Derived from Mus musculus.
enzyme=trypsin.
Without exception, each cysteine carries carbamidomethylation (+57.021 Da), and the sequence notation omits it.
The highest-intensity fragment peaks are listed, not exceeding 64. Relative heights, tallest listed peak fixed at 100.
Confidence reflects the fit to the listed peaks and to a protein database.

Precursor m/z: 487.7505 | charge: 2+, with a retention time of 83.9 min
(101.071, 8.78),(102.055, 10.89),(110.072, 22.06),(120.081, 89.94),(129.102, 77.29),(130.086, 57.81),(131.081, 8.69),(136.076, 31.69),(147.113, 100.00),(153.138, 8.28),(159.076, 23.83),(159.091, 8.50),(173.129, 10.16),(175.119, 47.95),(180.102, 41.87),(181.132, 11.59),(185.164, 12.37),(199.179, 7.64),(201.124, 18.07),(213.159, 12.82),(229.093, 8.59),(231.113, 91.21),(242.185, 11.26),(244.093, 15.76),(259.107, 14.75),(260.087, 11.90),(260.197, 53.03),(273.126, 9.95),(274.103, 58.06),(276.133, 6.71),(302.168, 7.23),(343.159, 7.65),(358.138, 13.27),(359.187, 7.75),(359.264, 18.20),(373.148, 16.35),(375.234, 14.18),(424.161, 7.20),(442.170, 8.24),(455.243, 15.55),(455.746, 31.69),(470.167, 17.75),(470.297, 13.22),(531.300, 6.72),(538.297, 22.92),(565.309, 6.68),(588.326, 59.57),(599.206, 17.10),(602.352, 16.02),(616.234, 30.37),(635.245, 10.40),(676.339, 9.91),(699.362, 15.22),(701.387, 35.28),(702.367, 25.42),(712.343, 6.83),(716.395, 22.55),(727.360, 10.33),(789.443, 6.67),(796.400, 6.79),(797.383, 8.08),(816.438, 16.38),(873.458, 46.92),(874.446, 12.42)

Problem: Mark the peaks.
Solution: {"imm. Q": 101.071, "imm. E": 102.055, "imm. F": 120.081, "y1-H2O": 129.102, "y1-NH3": 130.086, "y1": 147.113, "a2": 231.113, "y2-H2O": 242.185, "b2": 259.107, "y2": 260.197, "NEV internal": 343.159, "NNE internal": 358.138, "y3": 359.264, "b3": 373.148, "b4-NH3": 470.167, "y4-H2O": 470.297, "b5-NH3": 599.206, "y5": 602.352, "b5": 616.234, "y6-NH3": 699.362, "y6": 716.395}

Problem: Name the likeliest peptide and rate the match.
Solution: (-17.03)-QFNNEVLK
Assignment confidence: almost certain

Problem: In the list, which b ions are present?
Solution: b2, b3 and b5.

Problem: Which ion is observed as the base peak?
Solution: The peak at m/z 147.113 is the ion y1, which here means the last residue (K), charge 1+.

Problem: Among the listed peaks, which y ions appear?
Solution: y1, y2, y3, y5 and y6.